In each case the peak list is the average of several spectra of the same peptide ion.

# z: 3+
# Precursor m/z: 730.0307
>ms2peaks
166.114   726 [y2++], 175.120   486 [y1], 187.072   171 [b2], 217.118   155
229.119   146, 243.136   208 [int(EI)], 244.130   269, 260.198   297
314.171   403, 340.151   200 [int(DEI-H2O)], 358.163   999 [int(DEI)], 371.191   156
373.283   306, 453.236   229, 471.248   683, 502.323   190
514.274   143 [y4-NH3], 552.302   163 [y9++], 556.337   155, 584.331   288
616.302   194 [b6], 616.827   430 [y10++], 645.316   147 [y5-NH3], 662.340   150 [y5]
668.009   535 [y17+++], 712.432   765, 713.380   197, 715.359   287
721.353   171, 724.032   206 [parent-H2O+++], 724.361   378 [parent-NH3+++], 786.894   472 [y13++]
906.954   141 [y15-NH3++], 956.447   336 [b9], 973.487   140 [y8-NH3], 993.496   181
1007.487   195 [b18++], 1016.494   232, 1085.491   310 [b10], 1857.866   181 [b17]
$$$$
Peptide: GETATRPQDEITVQMAERR
Chance of being right: 0.90
Mods: none
Explained intensity: 57%
Bond coverage: 7 of 18
Protein match: Exoribonuclease 2 (rnb, P30850)

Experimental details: Sample origin: Escherichia coli. Dissociation method: HCD.